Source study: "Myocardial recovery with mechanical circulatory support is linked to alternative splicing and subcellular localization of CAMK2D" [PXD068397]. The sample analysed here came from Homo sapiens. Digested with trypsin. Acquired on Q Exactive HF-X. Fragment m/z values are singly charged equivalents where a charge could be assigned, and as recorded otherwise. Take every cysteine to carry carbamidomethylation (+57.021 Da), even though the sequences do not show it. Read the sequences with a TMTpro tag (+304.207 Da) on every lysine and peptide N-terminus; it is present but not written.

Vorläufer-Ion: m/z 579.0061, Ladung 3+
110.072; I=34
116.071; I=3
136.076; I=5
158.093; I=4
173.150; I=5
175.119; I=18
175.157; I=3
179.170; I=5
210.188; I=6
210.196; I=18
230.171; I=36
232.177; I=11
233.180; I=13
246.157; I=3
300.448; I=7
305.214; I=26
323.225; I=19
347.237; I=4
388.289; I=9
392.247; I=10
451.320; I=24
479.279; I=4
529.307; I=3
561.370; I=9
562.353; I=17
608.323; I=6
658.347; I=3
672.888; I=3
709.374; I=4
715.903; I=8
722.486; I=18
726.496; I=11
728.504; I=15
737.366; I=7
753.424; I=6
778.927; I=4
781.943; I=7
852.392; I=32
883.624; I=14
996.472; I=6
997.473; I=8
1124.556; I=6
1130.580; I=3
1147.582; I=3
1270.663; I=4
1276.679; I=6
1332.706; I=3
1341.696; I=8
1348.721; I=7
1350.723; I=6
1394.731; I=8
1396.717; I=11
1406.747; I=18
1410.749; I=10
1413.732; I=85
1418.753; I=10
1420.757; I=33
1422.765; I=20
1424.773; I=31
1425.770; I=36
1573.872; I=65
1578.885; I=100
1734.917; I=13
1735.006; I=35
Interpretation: SSEEDKK
Match confidence: probable
Elemental formula: C56[13C]21H130N12[15N]6O25 | Precursor mass error: -0.9 ppm | Cleavages seen: 6 of 6 | Precursor neutral mass: 1733.996 Da
Ion assignments:
110.072; I=34 = none
116.071; I=3 = none
136.076; I=5 = none
158.093; I=4 = none
173.150; I=5 = none
175.119; I=18 = none
175.157; I=3 = none
179.170; I=5 = none
210.188; I=6 = none
210.196; I=18 = none
230.171; I=36 = none
232.177; I=11 = none
233.180; I=13 = none
246.157; I=3 = none
300.448; I=7 = none
305.214; I=26 = cleaved tag
323.225; I=19 = none
347.237; I=4 = none
388.289; I=9 = none
392.247; I=10 = b1
451.320; I=24 = y1
479.279; I=4 = b2
529.307; I=3 = none
561.370; I=9 = none
562.353; I=17 = none
608.323; I=6 = b3
658.347; I=3 = none
672.888; I=3 = none
709.374; I=4 = a4
715.903; I=8 = none
722.486; I=18 = none
726.496; I=11 = none
728.504; I=15 = none
737.366; I=7 = b4
753.424; I=6 = none
778.927; I=4 = none
781.943; I=7 = none
852.392; I=32 = b5
883.624; I=14 = y2
996.472; I=6 = none
997.473; I=8 = none
1124.556; I=6 = none
1130.580; I=3 = none
1147.582; I=3 = none
1270.663; I=4 = none
1276.679; I=6 = none
1332.706; I=3 = none
1341.696; I=8 = none
1348.721; I=7 = none
1350.723; I=6 = none
1394.731; I=8 = none
1396.717; I=11 = none
1406.747; I=18 = none
1410.749; I=10 = none
1413.732; I=85 = none
1418.753; I=10 = none
1420.757; I=33 = none
1422.765; I=20 = none
1424.773; I=31 = none
1425.770; I=36 = none
1573.872; I=65 = none
1578.885; I=100 = none
1734.917; I=13 = none
1735.006; I=35 = prec